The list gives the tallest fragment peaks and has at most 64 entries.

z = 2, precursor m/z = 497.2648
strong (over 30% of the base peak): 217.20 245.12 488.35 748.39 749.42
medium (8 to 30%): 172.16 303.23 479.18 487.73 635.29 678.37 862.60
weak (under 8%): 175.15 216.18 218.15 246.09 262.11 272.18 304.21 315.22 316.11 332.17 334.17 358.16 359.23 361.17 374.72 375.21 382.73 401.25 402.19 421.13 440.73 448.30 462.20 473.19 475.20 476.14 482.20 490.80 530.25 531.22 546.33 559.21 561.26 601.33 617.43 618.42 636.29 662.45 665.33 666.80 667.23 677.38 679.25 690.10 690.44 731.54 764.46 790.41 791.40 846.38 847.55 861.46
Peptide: MLSTLSVDK - 99%
Mods: none; Theoretical neutral mass: 992.5212 Da; Mass error: -6.2 ppm; Organism: Prymnesium parvum; Neutral mass: 992.515 Da; Residues whose order the peaks leave open: none
Peak annotations: y2 262.11, y3 361.17, y4 448.30, y5 561.26, y6 662.45, y7 749.42, y8 862.60, b2 245.12, b3 332.17, b5 546.33, b8 847.55, a2 217.20, prec-H2O++ 488.35

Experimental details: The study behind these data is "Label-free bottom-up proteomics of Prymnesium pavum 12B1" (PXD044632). This one is from Prymnesium parvum. The proteins had been digested by trypsin. Setup: Orbitrap Fusion, CID. Fragments were measured at unit resolution, so match them within 0.5 m/z.